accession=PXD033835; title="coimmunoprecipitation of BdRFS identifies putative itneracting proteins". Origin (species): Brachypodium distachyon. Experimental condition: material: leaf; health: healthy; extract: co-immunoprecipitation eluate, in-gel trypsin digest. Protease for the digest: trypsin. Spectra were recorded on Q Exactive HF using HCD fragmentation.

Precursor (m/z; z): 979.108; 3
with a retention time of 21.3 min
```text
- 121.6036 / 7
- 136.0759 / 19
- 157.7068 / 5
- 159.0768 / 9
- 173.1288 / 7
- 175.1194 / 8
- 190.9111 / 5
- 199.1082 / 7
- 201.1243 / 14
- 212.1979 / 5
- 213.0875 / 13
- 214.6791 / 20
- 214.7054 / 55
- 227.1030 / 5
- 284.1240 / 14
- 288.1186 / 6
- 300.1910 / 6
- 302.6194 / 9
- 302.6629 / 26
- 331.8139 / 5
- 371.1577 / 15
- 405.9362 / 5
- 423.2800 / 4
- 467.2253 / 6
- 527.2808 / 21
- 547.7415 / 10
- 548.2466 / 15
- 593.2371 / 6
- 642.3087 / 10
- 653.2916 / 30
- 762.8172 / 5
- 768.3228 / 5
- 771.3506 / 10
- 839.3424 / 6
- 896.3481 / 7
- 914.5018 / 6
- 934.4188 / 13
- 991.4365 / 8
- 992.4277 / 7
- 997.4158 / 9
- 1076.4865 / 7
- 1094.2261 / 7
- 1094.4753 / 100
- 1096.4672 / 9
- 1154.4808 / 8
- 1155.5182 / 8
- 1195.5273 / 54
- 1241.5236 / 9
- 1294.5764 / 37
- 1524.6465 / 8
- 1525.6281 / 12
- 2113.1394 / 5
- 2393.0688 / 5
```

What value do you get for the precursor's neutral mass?
In daltons, 2934.302, from (m/z − 1.00728) × 3.

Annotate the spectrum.
136.0759,immonium Y
159.0768,int(TG)
173.1288,int(TV-CO)
175.1194,y(1)
199.1082,b(2)
201.1243,int(TV)
288.1186,int(SAE)
300.1910,int(TVV)
467.2253,y(3)
527.2808,b(6)
547.7415,y(10)++
642.3087,b(7)
653.2916,y(5)
768.3228,y(6)
771.3506,b(8)
839.3424,y(7)
934.4188,b(9)
991.4365,b(10)
997.4158,y(9)
1094.4753,y(10)
1154.4808,b(11)
1195.5273,y(11)
1241.5236,b(12)
1294.5764,y(12)
1524.6465,b(15)-H2O

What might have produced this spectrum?
PTTGAVDEYGYSAETVVTPTGADGEYER [confident]

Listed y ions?
y1, y3, y5, y6, y7, y9, y10, y11 and y12.

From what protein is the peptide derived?
Abscisic stress ripening (LOC100844019, I1IN83), residues 23 to 50.

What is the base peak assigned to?
The peak at m/z 1094.4753 is y(10): the last 10 residues (PTGADGEYER), charge 1+.